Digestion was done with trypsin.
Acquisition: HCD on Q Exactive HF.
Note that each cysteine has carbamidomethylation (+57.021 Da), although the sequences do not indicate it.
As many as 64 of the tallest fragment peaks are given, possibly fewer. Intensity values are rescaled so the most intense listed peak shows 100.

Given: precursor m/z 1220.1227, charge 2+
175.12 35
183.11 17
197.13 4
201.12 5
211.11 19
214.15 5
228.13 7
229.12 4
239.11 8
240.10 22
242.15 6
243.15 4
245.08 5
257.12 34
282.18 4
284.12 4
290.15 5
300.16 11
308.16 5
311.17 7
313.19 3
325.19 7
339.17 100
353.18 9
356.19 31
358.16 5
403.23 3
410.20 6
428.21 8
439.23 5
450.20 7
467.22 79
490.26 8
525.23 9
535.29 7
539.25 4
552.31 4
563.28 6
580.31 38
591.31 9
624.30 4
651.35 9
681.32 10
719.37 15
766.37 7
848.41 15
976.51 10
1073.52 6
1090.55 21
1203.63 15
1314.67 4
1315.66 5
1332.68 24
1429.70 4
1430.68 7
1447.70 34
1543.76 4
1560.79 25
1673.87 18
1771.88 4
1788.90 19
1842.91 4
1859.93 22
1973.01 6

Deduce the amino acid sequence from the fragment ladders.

The precursor has m/z 1220.1227 and charge 2+, which gives a neutral mass of 2438.231 Da.

y series, read from the C-terminus, starting from water plus a proton (19.018):
y1 175.12: +156.10 = R
y2 290.15: +115.03 = D
y3 403.23: +113.08 = L/I
y4 490.26: +87.03 = S
y5 591.31: +101.05 = T
y6 719.37: +128.06 = Q
y7 848.41: +129.04 = E
y8 976.51: +128.10 = K
y9 1090.55: +114.04 = N
y10 1203.63: +113.08 = L/I
y11 1332.68: +129.05 = E
y12 1447.70: +115.02 = D
y13 1560.79: +113.09 = L/I
y14 1673.87: +113.08 = L/I
y15 1788.90: +115.03 = D
y16 1859.93: +71.03 = A
y17 1973.01: +113.08 = L/I
From: last y ion; to: whole peptide (MH+); difference: 466.23 = an unassigned stretch

With a proton (1.007) as the starting point, the b ladder from the N-terminus reads:
b(n) 211.11: +210.10 = an unassigned stretch
b(n) 339.17: +128.06 = Q
b(n) 467.22: +128.05 = Q
b(n) 580.31: +113.09 = L/I
b(n) 651.35: +71.04 = A
b(n) 766.37: +115.02 = D

Putting the steps together: {210.10}QQLADLLDELNKEQTSLDR. This is not a full sequence. I and L are not distinguished.

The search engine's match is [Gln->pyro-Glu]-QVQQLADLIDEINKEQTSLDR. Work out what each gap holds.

210.10 Da is [Gln->pyro-Glu]-QV, whose residues add up to 210.100.
The peptide's calculated mass is 2438.229 Da.

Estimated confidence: 0.99
Fragment assignments:
| m/z | ion |
|---|---|
| 175.12 | y1 |
| 183.11 | a2 |
| 201.12 | int. SL |
| 211.11 | b2 |
| 214.15 | int. QL-CO |
| 228.13 | int. VQ |
| 229.12 | int. DL |
| 242.15 | int. QL |
| 243.15 | int. NK |
| 245.08 | int. DE |
| 257.12 | int. QQ |
| 290.15 | y2 |
| 300.16 | int. LAD |
| 311.17 | a3 |
| 313.19 | int. QLA |
| 339.17 | b3 |
| 356.19 | int. VQQ |
| 358.16 | int. IDE |
| 403.23 | y3 |
| 428.21 | int. QLAD |
| 439.23 | a4 |
| 450.20 | b4-NH3 |
| 467.22 | b4 |
| 490.26 | y4 |
| 552.31 | a5 |
| 563.28 | b5-NH3 |
| 580.31 | b5 |
| 591.31 | y5 |
| 651.35 | b6 |
| 719.37 | y6 |
| 766.37 | b7 |
| 848.41 | y7 |
| 976.51 | y8 |
| 1073.52 | y9-NH3 |
| 1090.55 | y9 |
| 1203.63 | y10 |
| 1314.67 | y11-H2O |
| 1315.66 | y11-NH3 |
| 1332.68 | y11 |
| 1429.70 | y12-H2O |
| 1430.68 | y12-NH3 |
| 1447.70 | y12 |
| 1543.76 | y13-NH3 |
| 1560.79 | y13 |
| 1673.87 | y14 |
| 1771.88 | y15-NH3 |
| 1788.90 | y15 |
| 1842.91 | y16-NH3 |
| 1859.93 | y16 |
| 1973.01 | y17 |